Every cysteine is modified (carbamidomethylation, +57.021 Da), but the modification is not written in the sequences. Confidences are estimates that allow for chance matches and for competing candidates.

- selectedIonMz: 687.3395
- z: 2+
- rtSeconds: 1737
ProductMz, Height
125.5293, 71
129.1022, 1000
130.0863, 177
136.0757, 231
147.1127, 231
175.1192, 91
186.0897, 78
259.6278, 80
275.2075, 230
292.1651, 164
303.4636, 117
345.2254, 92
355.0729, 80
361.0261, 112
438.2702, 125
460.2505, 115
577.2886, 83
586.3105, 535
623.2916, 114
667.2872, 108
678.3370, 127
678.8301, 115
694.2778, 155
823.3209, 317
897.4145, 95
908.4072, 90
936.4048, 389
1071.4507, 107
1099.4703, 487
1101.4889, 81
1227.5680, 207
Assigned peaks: 129.10: y1-18 | 586.31: y9^2 | 1099.47: b9 | 936.40: b8 | 823.32: b7 | 136.08: immonium Y | 147.11: y1 | 275.21: y2 | 1227.57: b10 | 130.09: y1-17 | 292.17: internal YK | 694.28: b6 | 678.34: precursor-18^2 | 438.27: y3 | 678.83: precursor-17^2 | 908.41: a8
Proposed peptide: SDGRYDEIYKK (very strong)
Modified residues: none
Theoretical neutral mass: 1372.6623 Da
Error: +1.6 ppm
Matched intensity: 76%
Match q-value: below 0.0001

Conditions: Species of origin: Bacillus atrophaeus ATCC 9372. Sample conditions: strain: ATCC 9372; material: spores; extract: SDS-PAGE single band, trypsin digest. The proteins had been digested by trypsin. Which instrument? Q Exactive HF.